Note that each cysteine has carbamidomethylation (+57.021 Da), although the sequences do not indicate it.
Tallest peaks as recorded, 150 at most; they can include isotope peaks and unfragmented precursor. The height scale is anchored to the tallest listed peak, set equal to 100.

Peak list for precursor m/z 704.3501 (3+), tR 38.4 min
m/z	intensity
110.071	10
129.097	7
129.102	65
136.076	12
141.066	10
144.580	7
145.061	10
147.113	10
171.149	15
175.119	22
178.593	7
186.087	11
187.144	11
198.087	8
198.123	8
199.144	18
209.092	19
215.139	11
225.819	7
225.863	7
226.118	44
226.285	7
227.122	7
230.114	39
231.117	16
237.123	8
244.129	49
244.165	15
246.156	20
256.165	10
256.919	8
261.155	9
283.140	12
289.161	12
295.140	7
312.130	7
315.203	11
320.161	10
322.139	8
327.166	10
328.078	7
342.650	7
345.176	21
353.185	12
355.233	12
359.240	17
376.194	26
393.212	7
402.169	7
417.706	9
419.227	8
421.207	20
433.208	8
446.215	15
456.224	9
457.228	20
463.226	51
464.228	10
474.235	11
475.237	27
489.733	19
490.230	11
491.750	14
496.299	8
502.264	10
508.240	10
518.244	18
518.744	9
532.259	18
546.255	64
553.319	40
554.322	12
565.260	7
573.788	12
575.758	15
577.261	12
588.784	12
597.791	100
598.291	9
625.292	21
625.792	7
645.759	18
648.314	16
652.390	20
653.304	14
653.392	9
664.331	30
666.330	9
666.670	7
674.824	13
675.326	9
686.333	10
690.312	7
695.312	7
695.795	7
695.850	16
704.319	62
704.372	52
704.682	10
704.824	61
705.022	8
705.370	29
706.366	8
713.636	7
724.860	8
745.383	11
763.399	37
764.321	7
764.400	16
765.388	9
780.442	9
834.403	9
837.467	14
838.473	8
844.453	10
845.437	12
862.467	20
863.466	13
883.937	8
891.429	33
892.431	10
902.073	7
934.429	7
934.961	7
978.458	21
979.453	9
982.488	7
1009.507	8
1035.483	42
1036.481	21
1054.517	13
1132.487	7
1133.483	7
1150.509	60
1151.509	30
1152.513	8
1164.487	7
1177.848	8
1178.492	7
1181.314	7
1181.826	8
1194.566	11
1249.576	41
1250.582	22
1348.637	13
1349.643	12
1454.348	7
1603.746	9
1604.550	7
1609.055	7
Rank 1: DKTYGVVVVDGSGEK[+114.0429]SSGGR, confident, 99%
PTMs: a diglycine remnant of ubiquitin on K15; Chemical formula: C87H143N27O34; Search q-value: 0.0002; Source protein: Permease of the major facilitator superfamily (A0A0F7SV39); Measured neutral mass: 2110.028 Da
Assignments: int. EK[+114.0429]SS 546.26; y11 1150.51; y5 463.23; b2 244.13; b2-18 226.12; y10 1035.48; y12 1249.58; b7 763.40; y8 891.43; b6 664.33; y11+i 1151.51; y4 376.19; y1 175.12; y12+i 1250.58; y9 978.46; b3 345.18; y10+i 1036.48; y12^2 625.29; int. TYGV 421.21; b8 862.47; y9^2 489.73; int. VV 199.14; y10^2 518.24; b7+i 764.40; int. VV-28 171.15; y8^2 446.22; y11^2 575.76; y13 1348.64; y13^2 674.82; b8+i 863.47; imm Y 136.08; y3 289.16; y13+i 1349.64; int. GVVV 355.23; y6^2 353.19; b8-17 845.44; b7-18 745.38; y9^2+i 490.23; int. GS 145.06; y8+i 892.43; b4 508.24; b8-18 844.45; int. YGV 320.16; int. GVV 256.17; b3-18 327.17; y5+i 464.23; y13^2+i 675.33; y9+i 979.45; y7^2 417.71; y10^2+i 518.74; y7 834.40; y15-17^2 765.39; int. YGVV 419.23; y17^2 883.94; y11+2i 1152.51; int. TYG 322.14; int. KTY 393.21; y11-17 1133.48; y11-18 1132.49; y12^2+i 625.79; b5 565.26; b2-18+i 227.12

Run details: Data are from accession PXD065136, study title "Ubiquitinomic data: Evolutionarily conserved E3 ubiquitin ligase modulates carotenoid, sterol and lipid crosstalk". Source organism: Phaffia rhodozyma. The sample: strain: CBS 6938; genotype: wild type; material: cells; time: 12 h culture; extract: K-ε-GG ubiquitin remnant peptide enrichment. Protease for the digest: trypsin. Mass spectrometer: Q Exactive HF-X. Fragmentation method: HCD.